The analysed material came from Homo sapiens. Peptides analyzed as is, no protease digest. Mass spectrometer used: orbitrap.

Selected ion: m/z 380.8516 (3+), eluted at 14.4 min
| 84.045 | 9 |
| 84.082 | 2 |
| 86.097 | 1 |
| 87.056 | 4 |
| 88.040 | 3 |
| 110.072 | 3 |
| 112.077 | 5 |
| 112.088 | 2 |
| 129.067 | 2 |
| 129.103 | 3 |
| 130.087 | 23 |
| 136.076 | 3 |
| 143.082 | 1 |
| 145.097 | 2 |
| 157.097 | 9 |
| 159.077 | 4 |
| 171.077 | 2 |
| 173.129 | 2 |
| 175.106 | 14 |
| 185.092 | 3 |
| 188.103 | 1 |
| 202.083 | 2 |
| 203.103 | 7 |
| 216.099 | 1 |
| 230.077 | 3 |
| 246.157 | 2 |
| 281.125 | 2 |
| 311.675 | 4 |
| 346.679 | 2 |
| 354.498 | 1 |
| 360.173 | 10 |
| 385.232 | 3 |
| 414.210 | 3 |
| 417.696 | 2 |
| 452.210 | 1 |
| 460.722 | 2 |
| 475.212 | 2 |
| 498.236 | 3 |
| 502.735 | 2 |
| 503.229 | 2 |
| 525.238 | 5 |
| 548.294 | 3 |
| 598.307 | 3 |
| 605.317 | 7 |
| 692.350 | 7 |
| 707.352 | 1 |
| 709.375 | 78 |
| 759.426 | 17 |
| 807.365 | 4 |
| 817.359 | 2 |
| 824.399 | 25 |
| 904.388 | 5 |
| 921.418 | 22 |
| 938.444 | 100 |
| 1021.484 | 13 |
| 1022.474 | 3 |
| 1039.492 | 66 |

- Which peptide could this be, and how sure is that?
  TTNDSGYRAR (confidence 99%)

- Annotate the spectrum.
  87.056,immonium N
88.040,immonium D
112.088,immonium R-NH3
136.076,immonium Y
175.106,a2
185.092,b2-H2O
188.103,int TN-CO
202.083,int ND-CO
203.103,b2
216.099,int TN
230.077,int ND
246.157,y2
311.675,y5++
346.679,y6-NH3++
385.232,y3-NH3
460.722,y8-H2O++
548.294,y4-NH3
605.317,y5-NH3
692.350,y6-NH3
709.375,y6
824.399,y7
921.418,y8-NH3
938.444,y8
1021.484,y9-H2O
1022.474,y9-NH3
1039.492,y9

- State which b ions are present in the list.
  b2.

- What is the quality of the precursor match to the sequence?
  The calculated m/z equals 380.8513; accordingly, the error equals +0.9 ppm.

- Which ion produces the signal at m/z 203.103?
  That's b2 at m/z 203.103, in other words the first 2 residues (TT), charge 1+.